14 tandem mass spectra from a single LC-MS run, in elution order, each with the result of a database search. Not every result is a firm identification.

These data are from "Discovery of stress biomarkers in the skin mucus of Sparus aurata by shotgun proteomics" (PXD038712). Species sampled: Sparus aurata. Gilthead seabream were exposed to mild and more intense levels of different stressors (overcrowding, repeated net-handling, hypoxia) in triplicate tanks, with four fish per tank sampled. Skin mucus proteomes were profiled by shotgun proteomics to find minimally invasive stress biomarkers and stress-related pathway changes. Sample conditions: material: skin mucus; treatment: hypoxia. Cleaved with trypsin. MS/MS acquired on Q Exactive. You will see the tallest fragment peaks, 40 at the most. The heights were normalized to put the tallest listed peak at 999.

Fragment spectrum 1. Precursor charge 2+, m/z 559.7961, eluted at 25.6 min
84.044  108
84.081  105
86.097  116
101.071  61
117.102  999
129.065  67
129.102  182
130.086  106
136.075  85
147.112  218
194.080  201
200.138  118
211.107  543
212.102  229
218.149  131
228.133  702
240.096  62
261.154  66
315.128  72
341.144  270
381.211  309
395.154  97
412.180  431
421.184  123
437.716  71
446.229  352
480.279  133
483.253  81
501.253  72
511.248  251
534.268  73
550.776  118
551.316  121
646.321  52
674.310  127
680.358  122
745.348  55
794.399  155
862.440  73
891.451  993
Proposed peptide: VQPNEAVYAK
Confidence: very high, 99%
Molecular formula: C50H79N13O16
Source protein: Glucose-6-phosphate 1-dehydrogenase (G6PD, A0A671W2T6)
Organism: Sparus aurata
Precursor neutral mass: 1117.578 Da
Ions assigned:
m/z 84.044: imm. E-18
m/z 84.081: imm. K-17
m/z 101.071: imm. Q
m/z 129.102: y1-18
m/z 130.086: y1-17
m/z 136.075: imm. Y
m/z 147.112: y1
m/z 200.138: a2
m/z 211.107: b2-17
m/z 212.102: PN internal
m/z 218.149: y2
m/z 228.133: b2
m/z 315.128: NEA internal
m/z 341.144: PNE internal
m/z 381.211: y3
m/z 412.180: PNEA internal
m/z 437.716: y8-17^2
m/z 446.229: y8^2
m/z 480.279: y4
m/z 501.253: y9-18^2
m/z 511.248: PNEAV internal
m/z 551.316: y5
m/z 674.310: PNEAVY internal
m/z 680.358: y6
m/z 794.399: y7
m/z 891.451: y8

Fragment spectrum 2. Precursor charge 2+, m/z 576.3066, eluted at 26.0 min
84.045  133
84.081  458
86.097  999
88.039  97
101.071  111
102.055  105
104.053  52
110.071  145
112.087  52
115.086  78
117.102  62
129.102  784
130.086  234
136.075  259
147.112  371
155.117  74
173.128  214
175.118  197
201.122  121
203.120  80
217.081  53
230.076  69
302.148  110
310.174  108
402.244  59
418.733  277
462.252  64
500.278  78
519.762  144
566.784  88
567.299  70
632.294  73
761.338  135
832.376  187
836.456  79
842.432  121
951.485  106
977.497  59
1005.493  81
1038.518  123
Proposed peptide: LSDLREQYK
Confidence: very high, 99%
Molecular formula: C50H82N14O17
Precursor neutral mass: 1150.599 Da
Ions assigned:
m/z 84.045: imm. E-18
m/z 84.081: imm. K-17
m/z 86.097: imm. L/I
m/z 88.039: imm. D
m/z 101.071: imm. Q
m/z 102.055: imm. E
m/z 112.087: imm. R-17
m/z 129.102: y1-18
m/z 130.086: y1-17
m/z 136.075: imm. Y
m/z 147.112: y1
m/z 173.128: a2
m/z 201.122: b2
m/z 310.174: y2
m/z 418.733: y6^2
m/z 519.762: y8^2
m/z 567.299: prec-18^2
m/z 836.456: y6
m/z 842.432: b7
m/z 951.485: y7
m/z 977.497: a8
m/z 1005.493: b8
m/z 1038.518: y8

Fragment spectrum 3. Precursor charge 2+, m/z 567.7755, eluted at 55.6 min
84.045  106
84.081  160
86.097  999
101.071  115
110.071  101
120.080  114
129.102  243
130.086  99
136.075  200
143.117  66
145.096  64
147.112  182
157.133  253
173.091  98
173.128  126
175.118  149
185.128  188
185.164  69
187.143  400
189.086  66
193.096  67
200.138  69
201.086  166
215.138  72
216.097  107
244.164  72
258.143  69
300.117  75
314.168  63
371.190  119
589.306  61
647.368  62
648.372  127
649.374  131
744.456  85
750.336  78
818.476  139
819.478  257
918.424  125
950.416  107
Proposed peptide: ALAEDFDTPR
Confidence: high, 90%
Molecular formula: C49H75N13O18
Source protein: Probable cysteine--tRNA ligase, mitochondrial (cars2, A0A671U8D0)
Organism: Sparus aurata
Precursor neutral mass: 1133.536 Da
Ions assigned:
m/z 84.045: imm. E-18
m/z 86.097: imm. L/I
m/z 120.080: imm. F
m/z 157.133: a2
m/z 175.118: y1
m/z 185.128: b2
m/z 314.168: LAE internal
m/z 750.336: y6
m/z 950.416: y8

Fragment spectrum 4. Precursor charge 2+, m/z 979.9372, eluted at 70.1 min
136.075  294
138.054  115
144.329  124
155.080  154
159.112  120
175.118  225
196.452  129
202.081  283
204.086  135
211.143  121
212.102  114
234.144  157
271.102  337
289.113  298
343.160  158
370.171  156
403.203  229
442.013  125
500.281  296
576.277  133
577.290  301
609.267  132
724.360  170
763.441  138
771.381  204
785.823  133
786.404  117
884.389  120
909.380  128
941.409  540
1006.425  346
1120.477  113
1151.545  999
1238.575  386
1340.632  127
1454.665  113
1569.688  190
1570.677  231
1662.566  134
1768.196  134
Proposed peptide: (ac)-MEDPGGTGAESVAQSPGGAAK
Confidence: low, 60%
Precursor neutral mass: 1957.860 Da
Ions assigned:
m/z 500.281: y6
m/z 771.381: y18^2
m/z 786.404: y9

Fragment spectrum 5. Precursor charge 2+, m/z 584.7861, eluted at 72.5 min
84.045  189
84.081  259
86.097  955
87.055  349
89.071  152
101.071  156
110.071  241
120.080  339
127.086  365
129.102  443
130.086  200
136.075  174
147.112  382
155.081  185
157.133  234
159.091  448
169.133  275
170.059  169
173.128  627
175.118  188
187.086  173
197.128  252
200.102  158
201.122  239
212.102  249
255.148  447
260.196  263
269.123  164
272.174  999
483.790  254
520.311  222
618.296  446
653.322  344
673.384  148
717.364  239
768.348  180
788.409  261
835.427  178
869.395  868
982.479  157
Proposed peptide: WITDSEVYR
Confidence: very high, 99%
Molecular formula: C53H77N13O17
Source protein: Arachidonate 12-lipoxygenase, 12R-type-like (LOC115592157, A0A671WZH0)
Organism: Sparus aurata
Precursor neutral mass: 1167.558 Da
Ions assigned:
m/z 84.045: imm. E-18
m/z 86.097: imm. L/I
m/z 136.075: imm. Y
m/z 159.091: imm. W
m/z 175.118: y1
m/z 272.174: a2
m/z 653.322: y5
m/z 768.348: y6
m/z 869.395: y7
m/z 982.479: y8

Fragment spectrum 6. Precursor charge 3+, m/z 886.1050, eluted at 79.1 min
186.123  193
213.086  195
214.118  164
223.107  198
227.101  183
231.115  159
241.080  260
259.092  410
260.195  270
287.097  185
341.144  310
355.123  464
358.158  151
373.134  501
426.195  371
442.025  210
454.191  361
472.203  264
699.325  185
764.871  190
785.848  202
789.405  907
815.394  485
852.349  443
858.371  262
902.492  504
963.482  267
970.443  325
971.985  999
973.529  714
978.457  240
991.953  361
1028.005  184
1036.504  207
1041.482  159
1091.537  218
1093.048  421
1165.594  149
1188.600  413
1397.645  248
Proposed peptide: EENVLEPSGDKEENIAIGQNTEIK
Confidence: high, 90%
Molecular formula: C111H182N30O45
Source protein: Trafficking protein particle complex subunit 12 (TRAPPC12, A0A671VWS3)
Organism: Sparus aurata
Precursor neutral mass: 2655.293 Da
Ions assigned:
m/z 186.123: NV-28 internal
m/z 214.118: NV internal
m/z 227.101: EP internal
m/z 241.080: b2-18
m/z 259.092: b2
m/z 260.195: y2
m/z 355.123: b3-18
m/z 373.134: b3
m/z 454.191: b4-18
m/z 472.203: b4
m/z 785.848: b14^2
m/z 789.405: y7
m/z 902.492: y8
m/z 963.482: y18-17^2
m/z 971.985: y18^2
m/z 973.529: y9
m/z 1028.005: y19-17^2
m/z 1036.504: y19^2
m/z 1093.048: y20^2

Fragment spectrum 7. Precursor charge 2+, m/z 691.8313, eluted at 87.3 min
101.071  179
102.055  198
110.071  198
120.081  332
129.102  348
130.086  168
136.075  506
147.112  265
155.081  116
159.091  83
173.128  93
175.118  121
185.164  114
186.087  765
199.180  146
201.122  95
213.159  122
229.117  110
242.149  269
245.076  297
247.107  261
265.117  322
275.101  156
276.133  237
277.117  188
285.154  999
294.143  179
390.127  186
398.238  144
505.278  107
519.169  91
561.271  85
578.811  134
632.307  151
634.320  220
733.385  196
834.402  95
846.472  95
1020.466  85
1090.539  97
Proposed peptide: EYDELVEMQVK
Confidence: very high, 99%
Molecular formula: C60H95N13O22S
Source protein: Lysine-specific histone demethylase (KDM1A, A0A671V9X6)
Organism: Sparus aurata
Precursor neutral mass: 1381.648 Da
Ions assigned:
m/z 101.071: imm. Q
m/z 102.055: a1
m/z 129.102: y1-18
m/z 130.086: y1-17
m/z 136.075: imm. Y
m/z 147.112: y1
m/z 265.117: a2
m/z 275.101: b2-18
m/z 390.127: b3-18
m/z 505.278: y4
m/z 519.169: b4-18
m/z 634.320: y5
m/z 733.385: y6
m/z 846.472: y7
m/z 1090.539: y9
Probably mixed in: LLTQADGEIIDATTANQGSR/3 at m/z 692.02, with y1 175.118, y5 561.271, y6 632.307, y8 834.402, y10 1020.466

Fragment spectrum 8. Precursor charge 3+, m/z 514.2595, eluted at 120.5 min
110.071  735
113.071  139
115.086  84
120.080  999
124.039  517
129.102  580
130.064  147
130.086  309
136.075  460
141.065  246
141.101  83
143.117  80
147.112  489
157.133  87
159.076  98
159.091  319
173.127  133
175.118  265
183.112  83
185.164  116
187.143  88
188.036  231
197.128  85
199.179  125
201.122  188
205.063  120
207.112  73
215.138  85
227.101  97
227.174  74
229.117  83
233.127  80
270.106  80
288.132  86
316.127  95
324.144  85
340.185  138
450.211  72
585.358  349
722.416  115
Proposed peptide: GM(ox)EWLWHPEIVK
Confidence: high, 90%
Molecular formula: C73H105N17O18S
Source protein: Plakophilin 3a (PKP3, A0A671U3G5)
Organism: Sparus aurata
Precursor neutral mass: 1539.757 Da
Ions assigned:
m/z 110.071: imm. H
m/z 129.102: y1-18
m/z 130.086: y1-17
m/z 141.065: b2-64
m/z 147.112: y1
m/z 159.091: imm. W
m/z 205.063: b2
m/z 270.106: b3-64
m/z 340.185: PEI internal
m/z 585.358: y5
m/z 722.416: y6

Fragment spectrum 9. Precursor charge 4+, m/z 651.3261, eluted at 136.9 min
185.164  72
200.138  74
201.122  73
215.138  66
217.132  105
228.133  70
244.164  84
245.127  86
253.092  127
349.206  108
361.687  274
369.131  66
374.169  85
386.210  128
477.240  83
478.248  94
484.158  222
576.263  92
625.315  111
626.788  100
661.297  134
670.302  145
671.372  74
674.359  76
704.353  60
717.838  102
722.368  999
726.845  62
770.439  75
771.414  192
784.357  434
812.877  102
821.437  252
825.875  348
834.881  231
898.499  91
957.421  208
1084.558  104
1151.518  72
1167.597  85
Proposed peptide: AC(cam)HDPSDRLVTSLDTIVPFETTK
Confidence: very high, 99%
Molecular formula: C112H180N30O39S
Source protein: Propionyl-CoA carboxylase beta chain, mitochondrial (PCCB, A0A671WPX5)
Organism: Sparus aurata
Precursor neutral mass: 2601.275 Da
Ions assigned:
m/z 201.122: VT internal
m/z 215.138: TI internal
m/z 217.132: PF-28 internal
m/z 245.127: PF internal
m/z 253.092: HD internal
m/z 349.206: y3
m/z 361.687: y6^2
m/z 369.131: b3
m/z 374.169: PFE internal
m/z 478.248: y4
m/z 484.158: b4
m/z 576.263: b10^2
m/z 625.315: y5
m/z 626.788: b11^2
m/z 661.297: b12-18^2
m/z 670.302: b12^2
m/z 704.353: y6-18
m/z 717.838: b13-18^2
m/z 722.368: y6
m/z 726.845: b13^2
m/z 784.357: b14^2
m/z 821.437: y7
m/z 825.875: b15-18^2
m/z 834.881: b15^2
m/z 1151.518: b10

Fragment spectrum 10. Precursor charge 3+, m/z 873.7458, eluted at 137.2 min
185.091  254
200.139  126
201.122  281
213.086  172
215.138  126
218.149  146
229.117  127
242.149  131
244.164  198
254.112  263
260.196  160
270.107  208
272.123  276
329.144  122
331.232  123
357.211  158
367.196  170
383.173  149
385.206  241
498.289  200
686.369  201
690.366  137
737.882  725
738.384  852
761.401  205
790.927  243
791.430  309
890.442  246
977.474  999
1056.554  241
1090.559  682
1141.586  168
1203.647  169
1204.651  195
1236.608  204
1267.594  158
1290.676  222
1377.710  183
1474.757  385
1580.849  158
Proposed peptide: APWSM(ox)DANLMHISYESGILENPK
Confidence: very low, 35%
Alternative assignments: APWSMDANLM(ox)HISYESGILENPK - very low, 25%
Localization is not certain.
Precursor neutral mass: 2618.216 Da
Ions assigned, taking the likeliest candidate:
m/z 244.164: y2
m/z 357.211: y6^2
m/z 1236.608: y11
Probably mixed in: GDVPSSLLSEATEELAK/2 at m/z 873.44, with y2 218.149, b3 272.123, y3 331.232, y6 690.366, y7 761.401, y8 890.442, y9 977.474, y10 1090.559, y11 1203.647, y12 1290.676, y13 1377.710, y14 1474.757

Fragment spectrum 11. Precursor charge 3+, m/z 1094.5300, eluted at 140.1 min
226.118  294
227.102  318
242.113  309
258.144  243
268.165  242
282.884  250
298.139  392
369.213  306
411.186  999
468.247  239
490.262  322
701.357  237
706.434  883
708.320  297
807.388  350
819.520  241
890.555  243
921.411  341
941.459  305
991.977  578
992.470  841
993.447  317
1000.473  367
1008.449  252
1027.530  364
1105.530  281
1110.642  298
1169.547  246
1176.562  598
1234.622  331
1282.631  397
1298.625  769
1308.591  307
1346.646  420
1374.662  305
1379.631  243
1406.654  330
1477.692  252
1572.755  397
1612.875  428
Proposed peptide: TPIGTPAM(ox)NMATPTPGHLMSMTPEQLQAWR
Confidence: low, 45%
Alternative assignments: TPIGTPAMNM(ox)ATPTPGHLMSMTPEQLQAWR - low, 40%
Localization is not certain.
Source protein: Splicing factor 3B subunit 1 (SF3B1, A0A671YK81)
Organism: Sparus aurata
Precursor neutral mass: 3280.568 Da
Ions assigned, taking the likeliest candidate:
m/z 268.165: PIG internal
m/z 369.213: b4
m/z 468.247: PEQL internal
m/z 941.459: y16^2
m/z 991.977: y17^2
m/z 992.470: y17^2 13C
m/z 1027.530: y8
m/z 1346.646: y11
m/z 1374.662: y25-64^2
m/z 1406.654: y25^2
m/z 1477.692: y12
m/z 1572.755: y13-18

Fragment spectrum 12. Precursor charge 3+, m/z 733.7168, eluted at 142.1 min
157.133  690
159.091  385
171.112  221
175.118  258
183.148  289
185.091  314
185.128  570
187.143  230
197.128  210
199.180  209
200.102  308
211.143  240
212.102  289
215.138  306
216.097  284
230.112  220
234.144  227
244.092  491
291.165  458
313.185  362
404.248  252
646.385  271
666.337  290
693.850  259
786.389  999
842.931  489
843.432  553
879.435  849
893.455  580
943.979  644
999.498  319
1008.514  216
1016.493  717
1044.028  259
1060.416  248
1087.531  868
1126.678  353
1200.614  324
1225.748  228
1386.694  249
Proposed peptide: IAQTTLGQWIAHFPAC(cam)LGSK
Confidence: very high, 99%
Molecular formula: C100H155N27O27S
Source protein: Mannose-6-phosphate isomerase (MPI, A0A671X7M3)
Organism: Sparus aurata
Precursor neutral mass: 2198.129 Da
Ions assigned:
m/z 157.133: a2
m/z 159.091: imm. W
m/z 171.112: LG internal
m/z 185.128: b2
m/z 187.143: TL-28 internal
m/z 197.128: TL-18 internal
m/z 200.102: AQ internal
m/z 212.102: QT-18 internal
m/z 215.138: TL internal
m/z 230.112: QT internal
m/z 234.144: y2
m/z 291.165: y3
m/z 313.185: b3
m/z 404.248: y4
m/z 693.850: y12^2
m/z 786.389: y14^2
m/z 842.931: y15^2
m/z 843.432: y15^2 13C
m/z 879.435: y8
m/z 893.455: y16^2
m/z 943.979: y17^2
m/z 999.498: y18-17^2
m/z 1016.493: y9
m/z 1087.531: y10
m/z 1200.614: y11
m/z 1386.694: y12

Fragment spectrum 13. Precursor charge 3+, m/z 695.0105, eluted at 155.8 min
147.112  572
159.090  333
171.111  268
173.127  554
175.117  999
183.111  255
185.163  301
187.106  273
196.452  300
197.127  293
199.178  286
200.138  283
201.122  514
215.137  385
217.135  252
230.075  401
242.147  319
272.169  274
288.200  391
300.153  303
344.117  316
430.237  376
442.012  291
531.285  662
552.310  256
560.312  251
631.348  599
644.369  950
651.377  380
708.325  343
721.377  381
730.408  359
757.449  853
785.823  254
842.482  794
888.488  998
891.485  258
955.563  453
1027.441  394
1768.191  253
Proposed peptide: DNNISFDEFLMILNELR
Confidence: very high, 99%
Molecular formula: C92H143N23O30S
Source protein: Plastin-3 (PLS3, A0A671X3K8)
Organism: Sparus aurata
Precursor neutral mass: 2082.010 Da
Ions assigned:
m/z 175.117: y1
m/z 230.075: b2
m/z 288.200: y2
m/z 344.117: b3
m/z 531.285: y4
m/z 644.369: y5
m/z 757.449: y6
m/z 888.488: y7

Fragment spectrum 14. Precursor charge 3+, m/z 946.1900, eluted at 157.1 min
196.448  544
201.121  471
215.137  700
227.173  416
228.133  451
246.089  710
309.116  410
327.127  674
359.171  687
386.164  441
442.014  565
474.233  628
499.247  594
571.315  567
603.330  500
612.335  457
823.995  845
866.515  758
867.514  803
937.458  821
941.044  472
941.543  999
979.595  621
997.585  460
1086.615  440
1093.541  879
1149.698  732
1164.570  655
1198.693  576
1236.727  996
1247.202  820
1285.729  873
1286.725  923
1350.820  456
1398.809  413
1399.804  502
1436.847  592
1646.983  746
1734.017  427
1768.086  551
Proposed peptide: ESQPSSNLLFSPISISGILSHLLLGAR
Confidence: high, 90%
Molecular formula: C127H210N34O39
Source protein: Serpin peptidase inhibitor, clade G (C1 inhibitor), member 1 (serping1, A0A671X2S7)
Organism: Sparus aurata
Precursor neutral mass: 2835.548 Da
Ions assigned:
m/z 327.127: b3-18
m/z 386.164: PSSN internal
m/z 499.247: PSSNL internal
m/z 612.335: PSSNLL internal
m/z 823.995: y16^2
m/z 866.515: y8
m/z 867.514: y17^2
m/z 941.044: y18^2
m/z 941.543: y18^2 13C
m/z 979.595: y9
m/z 997.585: y19^2
m/z 1149.698: y11
m/z 1236.727: y12
m/z 1436.847: y14
m/z 1646.983: y16
m/z 1734.017: y17